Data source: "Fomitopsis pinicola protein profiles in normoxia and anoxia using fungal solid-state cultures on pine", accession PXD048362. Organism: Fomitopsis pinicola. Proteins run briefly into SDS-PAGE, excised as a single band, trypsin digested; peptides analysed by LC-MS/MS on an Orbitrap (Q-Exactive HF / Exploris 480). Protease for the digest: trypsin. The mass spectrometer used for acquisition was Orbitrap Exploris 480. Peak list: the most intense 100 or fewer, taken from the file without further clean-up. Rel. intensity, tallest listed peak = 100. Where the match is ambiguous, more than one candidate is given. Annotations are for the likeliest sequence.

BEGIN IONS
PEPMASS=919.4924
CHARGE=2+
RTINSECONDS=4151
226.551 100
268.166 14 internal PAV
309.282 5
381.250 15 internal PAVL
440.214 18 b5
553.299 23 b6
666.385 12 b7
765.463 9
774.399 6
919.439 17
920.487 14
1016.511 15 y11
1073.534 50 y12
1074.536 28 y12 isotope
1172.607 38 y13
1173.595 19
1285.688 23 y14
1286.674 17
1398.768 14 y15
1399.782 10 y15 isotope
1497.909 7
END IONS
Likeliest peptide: GDPAVLIVGGGQSGLEAAAR, high, 90%
Modified residues: none | Formula: C78H132N24O27 | Precursor mass error: +0.5 ppm | Bonds covered: 5 of 19 | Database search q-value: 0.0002 | Protein match: FAD/NAD-binding domain-containing protein (FOMPIDRAFT_129535, S8DSZ9)